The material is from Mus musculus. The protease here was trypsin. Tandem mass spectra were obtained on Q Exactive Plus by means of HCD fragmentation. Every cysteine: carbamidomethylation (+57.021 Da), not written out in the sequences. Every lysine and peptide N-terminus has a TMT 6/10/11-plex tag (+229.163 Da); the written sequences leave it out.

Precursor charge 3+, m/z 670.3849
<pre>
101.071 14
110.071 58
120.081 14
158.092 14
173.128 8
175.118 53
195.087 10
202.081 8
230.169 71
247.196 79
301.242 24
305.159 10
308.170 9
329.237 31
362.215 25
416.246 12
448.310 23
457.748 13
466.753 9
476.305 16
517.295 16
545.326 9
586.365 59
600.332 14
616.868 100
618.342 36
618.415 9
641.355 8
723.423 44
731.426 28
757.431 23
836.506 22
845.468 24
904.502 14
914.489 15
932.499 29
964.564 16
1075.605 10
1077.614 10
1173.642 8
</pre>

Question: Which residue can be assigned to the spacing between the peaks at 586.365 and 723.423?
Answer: Subtraction gives 137.058, which matches the residue mass of histidine (H) (137.059).

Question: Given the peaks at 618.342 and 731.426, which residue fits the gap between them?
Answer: Difference 113.084, in line with leucine or isoleucine (L/I) (residue mass 113.084).

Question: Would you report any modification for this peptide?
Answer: No modifications to list.

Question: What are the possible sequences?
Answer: WTTLNSLQLHGLQLR, very strong, 99%

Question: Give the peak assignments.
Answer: 175.118 y1 +R | 586.365 y5 | 723.423 y6 +H | 362.215 y6^2 | 836.506 y7 +L | 964.564 y8 +Q | 416.246 b1 +W | 517.295 b2 +T | 618.342 b3 +T | 731.426 b4 +L | 845.468 b5 +N | 932.499 b6 +S | 1173.642 b8 +LQ | 158.092 y1-NH3 | 600.332 b3-H2O | 914.489 b6-H2O | 904.502 a6 | 195.087 int HG | 202.081 int NS | 308.170 int LHG | 101.071 imm(Q) | 110.071 imm(H) | 230.169 cleaved tag

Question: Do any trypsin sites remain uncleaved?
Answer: No, none.

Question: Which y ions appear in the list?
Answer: y1, y5, y6, y7 and y8.

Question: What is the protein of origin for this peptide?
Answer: RNA cytosine C(5)-methyltransferase NSUN2 (Nsun2, Q1HFZ0), residues 287 to 301.

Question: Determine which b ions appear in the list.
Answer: b1, b2, b3, b4, b5, b6 and b8.